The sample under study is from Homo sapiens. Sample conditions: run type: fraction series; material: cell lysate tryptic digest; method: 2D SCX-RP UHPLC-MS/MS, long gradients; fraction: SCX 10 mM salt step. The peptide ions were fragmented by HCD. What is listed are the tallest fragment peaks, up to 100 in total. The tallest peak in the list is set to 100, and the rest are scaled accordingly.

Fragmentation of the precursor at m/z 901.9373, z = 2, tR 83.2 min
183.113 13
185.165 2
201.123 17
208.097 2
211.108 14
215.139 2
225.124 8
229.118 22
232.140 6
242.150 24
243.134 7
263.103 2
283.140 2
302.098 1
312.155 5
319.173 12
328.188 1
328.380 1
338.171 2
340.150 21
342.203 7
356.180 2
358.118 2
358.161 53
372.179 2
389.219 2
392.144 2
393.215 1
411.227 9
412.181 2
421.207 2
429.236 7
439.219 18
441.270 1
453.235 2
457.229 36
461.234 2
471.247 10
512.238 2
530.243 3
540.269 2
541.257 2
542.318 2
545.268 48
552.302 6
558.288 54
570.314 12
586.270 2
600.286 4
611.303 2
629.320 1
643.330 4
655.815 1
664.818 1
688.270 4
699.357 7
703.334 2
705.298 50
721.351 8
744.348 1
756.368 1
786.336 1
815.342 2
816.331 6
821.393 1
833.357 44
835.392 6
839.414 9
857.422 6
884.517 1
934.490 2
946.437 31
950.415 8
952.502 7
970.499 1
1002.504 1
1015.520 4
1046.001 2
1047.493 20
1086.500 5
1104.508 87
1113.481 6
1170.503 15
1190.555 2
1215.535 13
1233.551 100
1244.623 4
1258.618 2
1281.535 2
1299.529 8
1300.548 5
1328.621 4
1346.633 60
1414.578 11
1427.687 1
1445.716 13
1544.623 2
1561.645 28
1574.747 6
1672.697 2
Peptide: EVEVIEGTLQC(cam)PESGR, 99%
PTMs: carbamidomethylation on C11
Molecular formula: C74H123N21O29S
Protein: Multifunctional methyltransferase subunit TRM112-like protein (TRMT112, Q9UI30)
Protein positions: 90-105
Neutral mass: 1801.860 Da
Ions assigned: 201.12 (a2) | 211.11 (b2-18) | 215.14 (internal-TL) | 225.12 (internal-IE-18) | 229.12 (b2) | 232.14 (y2) | 242.15 (internal-LQ) | 243.13 (internal-IE) | 319.17 (y3) | 328.19 (internal-VEV) | 340.15 (b3-18) | 342.20 (internal-EVI) | 358.16 (b3) | 429.24 (a4) | 439.22 (b4-18) | 441.27 (internal-VEVI) | 457.23 (b4) | 471.25 (internal-EVIE) | 542.32 (a5) | 545.27 (y5) | 552.30 (b5-18) | 570.31 (b5) | 664.82 (y12-18^2) | 688.27 (y6-17) | 699.36 (b6) | 705.30 (y6) | 756.37 (b7) | 815.34 (y7-18) | 816.33 (y7-17) | 833.36 (y7) | 839.41 (b8-18) | 857.42 (b8) | 946.44 (y8) | 952.50 (b9-18) | 970.50 (b9) | 1047.49 (y9) | 1086.50 (y10-18) | 1104.51 (y10) | 1215.54 (y11-18) | 1233.55 (y11) | 1328.62 (y12-18) | 1346.63 (y12) | 1427.69 (y13-18) | 1445.72 (y13) | 1574.75 (y14)